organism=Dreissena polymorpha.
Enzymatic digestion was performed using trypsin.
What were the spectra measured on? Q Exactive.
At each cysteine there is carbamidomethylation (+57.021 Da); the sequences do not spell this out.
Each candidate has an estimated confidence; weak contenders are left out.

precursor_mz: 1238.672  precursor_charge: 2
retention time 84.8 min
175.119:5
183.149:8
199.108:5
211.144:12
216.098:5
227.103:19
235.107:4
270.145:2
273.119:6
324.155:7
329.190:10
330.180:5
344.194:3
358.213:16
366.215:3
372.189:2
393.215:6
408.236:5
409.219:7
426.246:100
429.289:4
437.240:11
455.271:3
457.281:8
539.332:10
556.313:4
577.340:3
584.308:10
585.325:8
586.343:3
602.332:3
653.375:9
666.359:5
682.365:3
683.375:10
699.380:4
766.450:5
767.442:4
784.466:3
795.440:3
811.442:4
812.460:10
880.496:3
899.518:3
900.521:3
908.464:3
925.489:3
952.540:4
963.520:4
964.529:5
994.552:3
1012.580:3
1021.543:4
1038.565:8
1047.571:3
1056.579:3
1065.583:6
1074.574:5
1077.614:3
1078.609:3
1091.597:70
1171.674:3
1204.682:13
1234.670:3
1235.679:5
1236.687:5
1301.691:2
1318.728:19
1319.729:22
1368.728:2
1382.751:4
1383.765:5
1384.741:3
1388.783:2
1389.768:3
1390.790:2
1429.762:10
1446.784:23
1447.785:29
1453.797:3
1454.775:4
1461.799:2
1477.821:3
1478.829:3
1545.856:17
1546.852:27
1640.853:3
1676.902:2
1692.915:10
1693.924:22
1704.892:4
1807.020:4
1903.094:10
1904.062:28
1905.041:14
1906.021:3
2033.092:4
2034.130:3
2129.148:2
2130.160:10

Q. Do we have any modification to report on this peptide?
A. Modifications to report: none.

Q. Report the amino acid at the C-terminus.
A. Arginine, written R.

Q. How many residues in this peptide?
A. Peptide length = 22 residues.

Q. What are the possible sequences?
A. FSIPEPLFVQNLPNNLNLPPGR
Reliability: confident, 99%

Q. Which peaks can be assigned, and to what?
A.
ion	m/z
y4	426.246
y10	1091.597
y13 iso1	1447.785
y14 iso1	1546.852
y13	1446.784
y12 iso1	1319.729
internal-PE	227.103
y12	1318.728
y14	1545.856
internal-PLF	358.213
y11	1204.682
internal-IP	211.144
internal-IPEP	437.240
y5	539.332
y13-NH3	1429.762
b19-H2O	2130.160
y3	329.190
internal-PEPLF	584.308
y15	1692.915
internal-PEPLFV	683.375
y6	653.375
internal-IP-CO	183.149
internal-PLFV	457.281
y4-NH3	409.219
internal-PEP	324.155
b3-H2O	330.180
y1	175.119
internal-PE-CO	199.108
internal-PNNLNL	666.359
y4-H2O	408.236
y7	766.450
y10-NH3	1074.574
b2	235.107
internal-PLFVQN	699.380
b18-H2O	2033.092
y9	994.552
y8	880.496
y19-NH3++	1056.579
y19	2129.148
y12-NH3	1301.691
b12-NH3	1368.728

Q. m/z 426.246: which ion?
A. Ion: y4. m/z: 426.246. Corresponds to the last 4 residues (PPGR), charge 1+.

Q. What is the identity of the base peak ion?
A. The ion at m/z 426.246 is y4, corresponding to the last 4 residues (PPGR), charge 1+.

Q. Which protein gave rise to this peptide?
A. VWFA domain-containing protein (DPMN_143807, A0A9D4JKC9), residues 713 to 734.

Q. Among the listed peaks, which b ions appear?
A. b2.